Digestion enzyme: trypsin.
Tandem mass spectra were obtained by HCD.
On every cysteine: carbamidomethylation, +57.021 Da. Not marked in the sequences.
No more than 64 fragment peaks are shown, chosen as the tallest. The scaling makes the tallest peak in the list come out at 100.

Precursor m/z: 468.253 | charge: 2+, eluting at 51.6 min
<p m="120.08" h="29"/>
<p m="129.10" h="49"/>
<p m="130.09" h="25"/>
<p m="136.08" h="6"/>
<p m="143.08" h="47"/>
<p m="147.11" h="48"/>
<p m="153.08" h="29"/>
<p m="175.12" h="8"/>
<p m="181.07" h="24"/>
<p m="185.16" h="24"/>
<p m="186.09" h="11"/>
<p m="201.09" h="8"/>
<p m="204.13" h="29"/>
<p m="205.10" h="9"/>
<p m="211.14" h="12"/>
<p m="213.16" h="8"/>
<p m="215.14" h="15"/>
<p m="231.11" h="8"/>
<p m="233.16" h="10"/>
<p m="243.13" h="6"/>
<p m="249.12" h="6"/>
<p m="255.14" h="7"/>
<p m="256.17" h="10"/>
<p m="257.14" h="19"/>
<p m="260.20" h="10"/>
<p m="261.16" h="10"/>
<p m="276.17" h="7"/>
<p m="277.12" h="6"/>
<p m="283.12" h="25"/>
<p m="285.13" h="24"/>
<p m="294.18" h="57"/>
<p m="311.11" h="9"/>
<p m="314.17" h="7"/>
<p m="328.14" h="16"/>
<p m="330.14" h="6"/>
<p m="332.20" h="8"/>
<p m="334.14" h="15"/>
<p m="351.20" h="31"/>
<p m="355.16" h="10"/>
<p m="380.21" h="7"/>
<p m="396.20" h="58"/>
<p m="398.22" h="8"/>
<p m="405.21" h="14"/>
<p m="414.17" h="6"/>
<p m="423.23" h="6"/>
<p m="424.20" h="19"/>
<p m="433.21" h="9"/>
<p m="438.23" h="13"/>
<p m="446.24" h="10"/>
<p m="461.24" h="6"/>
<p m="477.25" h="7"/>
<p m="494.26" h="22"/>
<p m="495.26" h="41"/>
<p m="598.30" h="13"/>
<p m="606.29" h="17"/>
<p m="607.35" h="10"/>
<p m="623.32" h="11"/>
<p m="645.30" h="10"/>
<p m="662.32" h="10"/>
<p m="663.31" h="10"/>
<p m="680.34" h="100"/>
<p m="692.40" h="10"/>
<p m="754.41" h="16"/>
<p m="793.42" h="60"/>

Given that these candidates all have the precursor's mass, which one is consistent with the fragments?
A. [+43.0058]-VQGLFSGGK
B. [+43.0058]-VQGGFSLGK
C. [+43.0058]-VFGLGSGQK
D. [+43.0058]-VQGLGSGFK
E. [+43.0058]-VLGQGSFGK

It's E: [+43.0058]-VLGQGSFGK. Matched b and y ion counts: 6 for A, 4 for B, 4 for C, 7 for D and 10 for E.

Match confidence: firm, 99%
Assignments:
120.08	F immonium
129.10	y1-H2O
130.09	y1-NH3
143.08	b1
147.11	y1
186.09	int(GQ)
204.13	y2
205.10	int(FG)
256.17	b2
330.14	int(GQGS)
351.20	y3
438.23	y4
477.25	y5-H2O
495.26	y5
606.29	y6-NH3
623.32	y6
662.32	y7-H2O
663.31	y7-NH3
680.34	y7
793.42	y8